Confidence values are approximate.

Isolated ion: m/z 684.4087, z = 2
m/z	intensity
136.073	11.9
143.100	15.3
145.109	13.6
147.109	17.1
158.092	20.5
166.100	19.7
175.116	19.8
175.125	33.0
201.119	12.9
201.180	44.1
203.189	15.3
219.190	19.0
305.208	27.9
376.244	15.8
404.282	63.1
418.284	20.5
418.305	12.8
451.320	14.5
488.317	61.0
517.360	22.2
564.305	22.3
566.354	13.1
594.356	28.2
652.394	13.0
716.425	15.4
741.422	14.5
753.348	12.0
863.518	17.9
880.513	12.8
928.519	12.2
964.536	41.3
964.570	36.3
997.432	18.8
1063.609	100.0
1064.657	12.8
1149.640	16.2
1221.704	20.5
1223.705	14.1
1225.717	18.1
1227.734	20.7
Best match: [+304.2054]-VTFIDTVLR - secure, 99%
Modifications: an iTRAQ 8-plex tag on the N-terminus; Chemical formula: C56[13C]7H106N15[15N]O17; Calculated monoisotopic mass: 1366.8127 Da; Precursor mass error: -7.2 ppm; Intensity explained: 29%; Bonds covered: 4 of 8; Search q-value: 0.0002; Protein match: Autophagy related 2B (ATG2B, A0ABI7Y856)
Peaks accounted for: y1-NH3 158.092 | y1 175.116 | tag ion 305.208 | b1 404.282 | y4 488.317 | b3 652.394 | y6 716.425 | b5 880.513 | y8 964.536

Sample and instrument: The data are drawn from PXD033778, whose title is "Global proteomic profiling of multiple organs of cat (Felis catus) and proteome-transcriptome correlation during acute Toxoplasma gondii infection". The sample is from Felis catus. Protease for the digest: trypsin. What were the spectra measured on? TripleTOF 5600.